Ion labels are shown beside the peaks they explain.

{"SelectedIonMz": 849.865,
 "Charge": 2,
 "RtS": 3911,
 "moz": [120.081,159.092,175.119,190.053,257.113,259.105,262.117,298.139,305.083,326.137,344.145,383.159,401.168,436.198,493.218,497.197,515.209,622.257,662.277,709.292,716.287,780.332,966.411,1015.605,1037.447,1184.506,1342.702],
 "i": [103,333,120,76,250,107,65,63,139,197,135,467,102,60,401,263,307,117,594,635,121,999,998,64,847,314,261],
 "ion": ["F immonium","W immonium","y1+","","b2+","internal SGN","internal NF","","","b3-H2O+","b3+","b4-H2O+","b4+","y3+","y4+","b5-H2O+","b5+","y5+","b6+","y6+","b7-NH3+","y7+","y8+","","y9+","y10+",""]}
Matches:
- [Formyl]-LDSGNFAWASEGC[Carbamidomethyl]TR 90%
Elemental formula: C71H103N21O26S
Explained intensity: 93%
Cleavages seen: 12 of 14
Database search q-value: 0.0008
Source protein: 40S ribosomal protein S8 (SMACR_06264, A0A8S8ZEW7)
Organism: Sordaria macrospora
Observed mass: 1697.715 Da
Order not shown by the fragments: L1-D2, C13-T14

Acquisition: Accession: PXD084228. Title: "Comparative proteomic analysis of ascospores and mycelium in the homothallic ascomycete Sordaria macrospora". The sample under study is from Sordaria macrospora. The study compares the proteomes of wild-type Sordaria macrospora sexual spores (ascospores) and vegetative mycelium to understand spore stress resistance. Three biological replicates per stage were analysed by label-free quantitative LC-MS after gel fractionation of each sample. Recorded for this sample: genotype: wild type; medium: SWG medium. The proteins underwent trypsin digestion. Acquired on Q Exactive HF with HCD.